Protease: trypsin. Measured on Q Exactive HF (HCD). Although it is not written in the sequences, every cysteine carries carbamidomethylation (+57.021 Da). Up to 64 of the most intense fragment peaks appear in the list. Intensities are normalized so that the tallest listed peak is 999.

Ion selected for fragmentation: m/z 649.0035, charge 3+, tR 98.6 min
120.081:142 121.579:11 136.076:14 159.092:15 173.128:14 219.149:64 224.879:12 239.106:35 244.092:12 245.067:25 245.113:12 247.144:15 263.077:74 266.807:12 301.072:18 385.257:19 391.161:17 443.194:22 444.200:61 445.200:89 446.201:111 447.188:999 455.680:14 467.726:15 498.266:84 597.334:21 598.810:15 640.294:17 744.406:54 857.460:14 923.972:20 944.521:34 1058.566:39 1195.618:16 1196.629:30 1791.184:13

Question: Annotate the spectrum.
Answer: y2 +PE 245.113, y4 +PR 498.266, y5 +V 597.334, y6 +F 744.406, y8 +SI 944.521, y9 +N 1058.566, y10 +H 1195.618, b2 +VF 247.144, a2 219.149, internal FEN 391.161, immonium F 120.081

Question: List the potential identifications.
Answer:
- VFENFLHNSIFVPRPE 0.99

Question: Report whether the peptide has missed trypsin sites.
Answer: No site was missed.